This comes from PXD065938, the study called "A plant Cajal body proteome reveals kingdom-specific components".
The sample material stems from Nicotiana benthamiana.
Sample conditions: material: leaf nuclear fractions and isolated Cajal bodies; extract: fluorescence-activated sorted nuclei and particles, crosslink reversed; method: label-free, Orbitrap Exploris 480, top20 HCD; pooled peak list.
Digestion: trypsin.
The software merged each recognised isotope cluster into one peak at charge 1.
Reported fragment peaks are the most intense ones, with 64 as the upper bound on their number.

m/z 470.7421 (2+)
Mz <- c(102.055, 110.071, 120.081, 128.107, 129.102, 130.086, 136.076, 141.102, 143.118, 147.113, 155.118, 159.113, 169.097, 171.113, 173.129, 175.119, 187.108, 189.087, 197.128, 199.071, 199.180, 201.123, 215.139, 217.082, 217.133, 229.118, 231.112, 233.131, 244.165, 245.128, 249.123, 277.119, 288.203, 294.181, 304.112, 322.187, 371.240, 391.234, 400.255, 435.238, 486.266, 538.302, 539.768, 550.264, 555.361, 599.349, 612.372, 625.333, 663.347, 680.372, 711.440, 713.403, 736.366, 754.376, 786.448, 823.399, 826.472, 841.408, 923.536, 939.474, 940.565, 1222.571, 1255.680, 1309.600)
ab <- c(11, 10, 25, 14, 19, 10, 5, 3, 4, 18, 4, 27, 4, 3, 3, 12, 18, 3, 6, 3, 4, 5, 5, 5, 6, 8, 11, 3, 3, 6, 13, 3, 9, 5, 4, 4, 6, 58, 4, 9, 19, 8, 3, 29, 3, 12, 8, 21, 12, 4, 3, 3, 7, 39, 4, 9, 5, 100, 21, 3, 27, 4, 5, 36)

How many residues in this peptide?
It has 8 residues.

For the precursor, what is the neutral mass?
Take the m/z, subtract 1.00728, multiply what remains by 2, and you get 939.470 Da.

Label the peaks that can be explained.
mz,ion
147.113,y1+ +K
294.181,y2+ +F
391.234,y3+ +P
538.302,y4+ +F
625.333,y5+ +S
754.376,y6+ +E
841.408,y7+ +S
187.108,b2+ +VS
129.102,y1-H2O+
130.086,y1-NH3+
736.366,y6-H2O+
823.399,y7-H2O+
169.097,b2-H2O+
159.113,a2+
189.087,internal SE-CO
199.071,internal SE-H2O
217.082,internal SE
217.133,internal FP-CO
245.128,internal FP
304.112,internal SES
102.055,imm. E
120.081,imm. F

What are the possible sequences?
VSESFPFK (firm, 99%)

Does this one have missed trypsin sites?
None were missed.